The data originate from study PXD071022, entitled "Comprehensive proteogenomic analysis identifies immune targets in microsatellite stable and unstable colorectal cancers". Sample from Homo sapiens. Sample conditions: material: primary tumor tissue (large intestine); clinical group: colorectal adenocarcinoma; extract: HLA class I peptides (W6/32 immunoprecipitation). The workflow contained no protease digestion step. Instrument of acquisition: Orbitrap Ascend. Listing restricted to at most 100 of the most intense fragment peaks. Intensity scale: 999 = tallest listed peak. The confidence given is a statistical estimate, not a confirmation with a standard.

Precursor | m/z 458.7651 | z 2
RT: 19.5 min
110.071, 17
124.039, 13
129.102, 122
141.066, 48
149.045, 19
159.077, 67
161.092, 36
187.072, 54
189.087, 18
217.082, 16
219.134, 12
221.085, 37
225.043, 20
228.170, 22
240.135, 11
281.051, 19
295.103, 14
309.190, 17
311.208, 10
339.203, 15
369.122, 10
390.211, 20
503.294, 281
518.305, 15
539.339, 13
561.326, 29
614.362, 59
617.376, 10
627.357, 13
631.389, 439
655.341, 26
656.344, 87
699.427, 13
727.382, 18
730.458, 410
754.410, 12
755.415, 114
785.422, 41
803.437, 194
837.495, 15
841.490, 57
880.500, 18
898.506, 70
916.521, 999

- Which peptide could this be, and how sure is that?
  1) GEVKGRASL (high)

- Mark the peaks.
  - y2+, 219.134
- y5+, 503.294
- y6+, 631.389
- y7+, 730.458
- b2+, 187.072
- b6+, 627.357
- b8+, 785.422
- y6-NH3+, 614.362
- y8-H2O+, 841.490
- a2+, 159.077
- p+, 916.521
- internal VK, 228.170

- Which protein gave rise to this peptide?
  TRAF3-interacting protein 1 (TRAF3IP1, Q8TDR0), residues 134 to 142.

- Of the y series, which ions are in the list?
  y2, y5, y6 and y7.